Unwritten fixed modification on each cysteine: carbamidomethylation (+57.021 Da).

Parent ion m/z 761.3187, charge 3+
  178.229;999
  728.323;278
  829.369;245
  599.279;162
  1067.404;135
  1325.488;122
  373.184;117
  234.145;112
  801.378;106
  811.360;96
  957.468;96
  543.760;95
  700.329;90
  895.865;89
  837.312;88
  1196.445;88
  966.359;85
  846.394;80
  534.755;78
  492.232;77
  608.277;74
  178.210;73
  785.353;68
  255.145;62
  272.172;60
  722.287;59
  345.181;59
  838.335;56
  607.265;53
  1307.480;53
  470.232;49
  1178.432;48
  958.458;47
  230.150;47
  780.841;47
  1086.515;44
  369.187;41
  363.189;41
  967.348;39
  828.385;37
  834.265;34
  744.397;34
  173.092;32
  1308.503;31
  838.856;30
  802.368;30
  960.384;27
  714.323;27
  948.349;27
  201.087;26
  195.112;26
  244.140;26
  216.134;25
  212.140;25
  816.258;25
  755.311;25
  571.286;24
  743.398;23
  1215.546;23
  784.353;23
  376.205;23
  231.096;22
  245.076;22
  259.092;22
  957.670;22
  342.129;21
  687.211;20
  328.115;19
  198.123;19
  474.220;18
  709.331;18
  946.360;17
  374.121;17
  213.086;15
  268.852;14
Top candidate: RSEPEETKEETEDDDEESK
Match probability: 0.99
Runners-up: none close
PTMs: none; Formula: C89H140N24O46; Calculated mass: 2280.9354 Da; Cleavages seen: 16 of 18; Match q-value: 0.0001; Measured neutral mass: 2280.934 Da
Annotated peaks: 173.092 is y3-H2O++, 212.140 is internal TK-H2O, 213.086 is internal ET-H2O, 216.134 is y2-H2O, 230.150 is internal TK, 231.096 is internal ET, 234.145 is y2, 244.140 is b2, 245.076 is internal ED, 259.092 is internal EE, 345.181 is y3-H2O, 363.189 is y3, 373.184 is b3, 374.121 is internal DEE, 470.232 is b4, 474.220 is y4-H2O, 492.232 is y4, 534.755 is b9-H2O++, 543.760 is b9++, 571.286 is a5, 599.279 is b5, 607.265 is y5, 608.277 is b10++, 700.329 is a6, 714.323 is b12-H2O++, 722.287 is y6, 728.323 is b6, 755.311 is prec-H2O+++, 780.841 is b13++, 801.378 is a7, 811.360 is b7-H2O, 829.369 is b7, 837.312 is y7, 895.865 is b15++, 948.349 is y8-H2O, 957.468 is b8, 960.384 is b16++, 966.359 is y8, 1067.404 is y9, 1086.515 is b9, 1178.432 is y10-H2O, 1196.445 is y10, 1215.546 is b10, 1307.480 is y11-H2O, 1325.488 is y11

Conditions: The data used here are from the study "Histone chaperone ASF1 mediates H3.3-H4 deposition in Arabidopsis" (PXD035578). Organism(s): Arabidopsis thaliana. Sample details: strain: Col-0; method: IP-MS, 140 min gradient, Orbitrap. The protein sample was treated with trypsin for digestion. How were the ions fragmented? By HCD.